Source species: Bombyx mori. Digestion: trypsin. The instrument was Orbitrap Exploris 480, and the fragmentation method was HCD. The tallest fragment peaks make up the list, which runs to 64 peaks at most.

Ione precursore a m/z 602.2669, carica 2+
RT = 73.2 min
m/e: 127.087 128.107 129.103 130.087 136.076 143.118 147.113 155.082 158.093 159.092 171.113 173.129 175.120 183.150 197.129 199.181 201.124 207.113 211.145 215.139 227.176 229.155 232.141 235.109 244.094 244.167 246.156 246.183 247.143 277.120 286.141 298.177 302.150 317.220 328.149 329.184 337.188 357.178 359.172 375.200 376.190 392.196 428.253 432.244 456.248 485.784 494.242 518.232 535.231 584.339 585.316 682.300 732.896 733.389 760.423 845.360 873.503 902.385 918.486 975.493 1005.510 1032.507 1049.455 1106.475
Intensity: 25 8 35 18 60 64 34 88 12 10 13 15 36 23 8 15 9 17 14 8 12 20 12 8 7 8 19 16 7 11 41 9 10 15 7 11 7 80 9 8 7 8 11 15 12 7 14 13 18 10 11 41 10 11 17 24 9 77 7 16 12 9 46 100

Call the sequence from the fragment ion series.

The precursor ion (m/z 602.2669, charge 2+) has a neutral mass of 1202.519 Da.

Starting from water plus a proton (19.018), the y series reads from the C-terminus:
y1 175.120: +156.102 = R
y2 246.156: +71.036 = A
y3 375.200: +129.044 = E
y4 535.231: +160.031 = C(+57.02)
y5 682.300: +147.069 = F
y6 845.360: +163.060 = Y
y7 902.385: +57.025 = G
y8 1049.455: +147.070 = F
y9 1106.475: +57.020 = G
MH+ - last y ion: 97.05 = P

In the b series, reading runs from the N-terminus and begins at a proton (1.007):
b2 155.082: +154.075 = a gap (could be G + P, in either order)
b3 302.150: +147.068 = F
b4 359.172: +57.022 = G

The assignment is PGFGYFC[Carbamidomethyl]EAR, and calculation gives its mass as 1202.518 Da.

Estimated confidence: very high
Assigned peaks: 127.087 = a2, 136.076 = imm. Y, 155.082 = b2, 158.093 = y1-NH3, 175.120 = y1, 246.156 = y2, 302.150 = b3, 359.172 = b4, 375.200 = y3, 535.231 = y4, 682.300 = y5, 845.360 = y6, 902.385 = y7, 1049.455 = y8, 1106.475 = y9